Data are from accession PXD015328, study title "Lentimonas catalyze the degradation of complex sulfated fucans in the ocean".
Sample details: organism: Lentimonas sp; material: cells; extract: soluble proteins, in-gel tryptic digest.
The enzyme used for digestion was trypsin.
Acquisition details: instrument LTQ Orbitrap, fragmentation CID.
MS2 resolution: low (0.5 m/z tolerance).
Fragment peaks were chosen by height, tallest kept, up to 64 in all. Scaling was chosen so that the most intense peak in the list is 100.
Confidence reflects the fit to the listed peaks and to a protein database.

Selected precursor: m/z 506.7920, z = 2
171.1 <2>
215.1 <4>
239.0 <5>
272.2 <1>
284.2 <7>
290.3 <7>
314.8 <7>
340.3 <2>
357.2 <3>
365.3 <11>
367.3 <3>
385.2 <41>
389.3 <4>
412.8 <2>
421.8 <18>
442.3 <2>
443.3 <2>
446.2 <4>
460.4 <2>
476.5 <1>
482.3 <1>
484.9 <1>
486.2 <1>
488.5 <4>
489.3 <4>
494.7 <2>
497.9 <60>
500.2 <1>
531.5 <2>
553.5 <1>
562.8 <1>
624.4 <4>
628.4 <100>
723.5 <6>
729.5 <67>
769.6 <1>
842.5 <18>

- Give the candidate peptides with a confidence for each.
    GLITPAAVDR	confident

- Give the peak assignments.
  171.1 b2, 284.2 b3, 290.3 y2, 314.8 y6^2, 365.3 y7^2, 367.3 b4-H2O, 385.2 b4, 389.3 y3, 412.8 y8-H2O^2, 421.8 y8^2, 442.3 y4-H2O, 460.4 y4, 497.9 parent-H2O^2, 531.5 y5, 553.5 b6, 624.4 b7, 628.4 y6, 723.5 b8, 729.5 y7, 842.5 y8

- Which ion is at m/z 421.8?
  You are looking at y8^2 at m/z 421.8, which corresponds to the last 8 residues (ITPAAVDR), charge 2+.

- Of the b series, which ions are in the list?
  b2, b3, b4, b6, b7 and b8.

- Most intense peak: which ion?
  At m/z 628.4: y6, corresponding to the last 6 residues (PAAVDR), charge 1+.

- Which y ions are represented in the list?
  y2, y3, y4, y5, y6, y7 and y8.